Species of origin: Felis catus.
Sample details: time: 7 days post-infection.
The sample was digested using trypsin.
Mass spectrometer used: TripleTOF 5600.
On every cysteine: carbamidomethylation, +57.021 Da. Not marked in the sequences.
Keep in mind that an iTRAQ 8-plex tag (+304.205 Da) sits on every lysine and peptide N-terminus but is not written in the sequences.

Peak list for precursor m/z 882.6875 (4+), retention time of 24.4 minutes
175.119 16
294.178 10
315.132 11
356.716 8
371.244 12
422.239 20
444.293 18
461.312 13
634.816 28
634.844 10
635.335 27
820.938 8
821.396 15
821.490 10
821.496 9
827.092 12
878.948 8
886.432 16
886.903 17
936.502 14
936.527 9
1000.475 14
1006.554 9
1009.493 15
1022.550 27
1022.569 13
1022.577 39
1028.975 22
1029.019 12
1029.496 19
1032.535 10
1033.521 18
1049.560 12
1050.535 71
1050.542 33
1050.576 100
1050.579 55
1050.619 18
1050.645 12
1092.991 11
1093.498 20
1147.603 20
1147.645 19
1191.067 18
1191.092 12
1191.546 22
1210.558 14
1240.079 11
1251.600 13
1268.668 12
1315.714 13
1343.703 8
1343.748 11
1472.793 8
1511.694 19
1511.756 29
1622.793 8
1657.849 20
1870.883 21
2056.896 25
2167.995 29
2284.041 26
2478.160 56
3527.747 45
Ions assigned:
* 175.119 = y1
* 371.244 = y3
* 356.716 = y6^2
* 1268.668 = y12
* 634.816 = y12^2
* 1511.756 = y15
* 1870.883 = y18
* 1000.475 = y19^2
* 1028.975 = y20^2
* 1092.991 = y21^2
* 2284.041 = y22
* 1191.067 = y23^2
* 2478.160 = y24
* 461.312 = b1
* 936.527 = b5
* 1050.576 = b6
* 1147.603 = b7
* 1343.748 = b9
* 1657.849 = b12
* 1251.600 = b20^2
* 1622.793 = y16-H2O
* 2167.995 = y21-NH3
* 1032.535 = b6-H2O
* 1033.521 = b6-NH3
* 1029.019 = b16-NH3^2
* 1022.569 = a6
* 3527.747 = parent
* 315.132 = int QGE
* 422.239 = int PPVQ
* 1093.498 = y21^2 M+1
Top hit: RPQYSNPPVQGEVMEGADNQGAGEQGRPVR
Estimated probability: 99%
Close rivals: none in contention
Modified residues: only the fixed ones; Bonds covered: 15 of 29; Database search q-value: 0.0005; From protein: Y-box binding protein 1 (YBX1, A0ABI8AGC3); Position in protein: 398-427; Protein's organism: Felis catus; Measured neutral mass: 3526.721 Da; Order not fixed by the main ion series: P2-S5, V13-E15, G16-D18, N19-Q20, G21-E24, Q25-R27, P28-V29